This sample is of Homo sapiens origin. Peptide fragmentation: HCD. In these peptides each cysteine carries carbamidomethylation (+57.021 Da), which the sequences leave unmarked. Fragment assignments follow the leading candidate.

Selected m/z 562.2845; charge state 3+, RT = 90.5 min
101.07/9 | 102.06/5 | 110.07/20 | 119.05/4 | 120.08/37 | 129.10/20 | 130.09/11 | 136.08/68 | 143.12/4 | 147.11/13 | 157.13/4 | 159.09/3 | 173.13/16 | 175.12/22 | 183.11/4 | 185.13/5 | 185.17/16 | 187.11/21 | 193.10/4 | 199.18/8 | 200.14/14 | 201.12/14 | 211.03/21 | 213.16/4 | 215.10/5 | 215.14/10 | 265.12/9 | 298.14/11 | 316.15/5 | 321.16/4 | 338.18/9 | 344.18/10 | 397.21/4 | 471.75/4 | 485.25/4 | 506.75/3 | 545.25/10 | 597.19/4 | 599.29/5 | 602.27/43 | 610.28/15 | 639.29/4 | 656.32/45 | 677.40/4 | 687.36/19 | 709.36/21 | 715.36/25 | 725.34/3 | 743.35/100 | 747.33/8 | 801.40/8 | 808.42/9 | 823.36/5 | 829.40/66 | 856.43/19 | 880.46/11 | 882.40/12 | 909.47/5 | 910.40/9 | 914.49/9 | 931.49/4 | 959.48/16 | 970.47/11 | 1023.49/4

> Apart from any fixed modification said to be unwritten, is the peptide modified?
Nope.

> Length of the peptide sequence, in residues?
14 amino acid residues.

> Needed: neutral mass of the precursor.
1683.832 Da, found by subtracting 1.00728 from the m/z and multiplying the difference by 3.

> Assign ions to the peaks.
175.12: y1 +R
338.18: y2 +Y
485.25: y3 +F
599.29: y4 +N
656.32: y5 +G
743.35: y6 +S
856.43: y7 +I
970.47: y8 +N
545.25: b4
602.27: b5 +G
715.36: b6 +I
829.40: b7 +N
471.75: b8²⁺ +I
321.16: y2-NH3
639.29: y5-NH3
725.34: y6-H2O
506.75: b9-NH3²⁺
687.36: a6
801.40: a7
173.13: int(IS-CO)
183.11: int(IS-H2O)
201.12: int(IS)
102.06: imm. E
120.08: imm. F
136.08: imm. Y

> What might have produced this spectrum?
VRCEGINISGNFYR 90%

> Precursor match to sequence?
Expected m/z 562.2790; deviation +9.8 ppm.

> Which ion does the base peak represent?
m/z 743.35, ion y6, the last 6 residues (SGNFYR), charge 1+.

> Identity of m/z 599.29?
m/z 599.29 is due to y4, that is, the last 4 residues (NFYR), charge 1+.